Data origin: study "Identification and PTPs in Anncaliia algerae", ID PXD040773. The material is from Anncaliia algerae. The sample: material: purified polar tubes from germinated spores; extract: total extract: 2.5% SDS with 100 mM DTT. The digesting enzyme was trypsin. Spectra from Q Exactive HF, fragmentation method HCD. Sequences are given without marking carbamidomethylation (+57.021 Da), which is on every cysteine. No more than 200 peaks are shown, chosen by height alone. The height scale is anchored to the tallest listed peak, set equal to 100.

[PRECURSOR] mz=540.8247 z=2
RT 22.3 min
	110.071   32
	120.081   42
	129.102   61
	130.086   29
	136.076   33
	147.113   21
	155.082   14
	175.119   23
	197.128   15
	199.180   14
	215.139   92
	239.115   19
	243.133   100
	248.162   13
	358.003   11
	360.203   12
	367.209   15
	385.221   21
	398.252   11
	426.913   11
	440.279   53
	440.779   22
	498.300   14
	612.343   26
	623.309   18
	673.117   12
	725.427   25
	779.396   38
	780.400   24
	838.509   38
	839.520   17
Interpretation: LEILNIHTK (99%)
PTMs: none | Chemical formula: C49H85N13O14 | Monoisotopic mass: 1079.6339 Da | Backbone bonds with an ion: 7 of 8 | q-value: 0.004 | From protein: Transitional endoplasmic reticulum ATPase (H312_01968, A0A059F104) | Measured neutral mass: 1079.635 Da | Stretches of unproven order: L1-E2
Labelled peaks: [(110.071, "imm. H"), (129.102, "y1-H2O"), (130.086, "y1-NH3"), (147.113, "y1"), (215.139, "a2"), (239.115, "int(HT)"), (243.133, "b2"), (248.162, "y2"), (367.209, "y3-H2O"), (385.221, "y3"), (498.300, "y4"), (612.343, "y5"), (725.427, "y6"), (838.509, "y7"), (839.520, "y7 isotope")]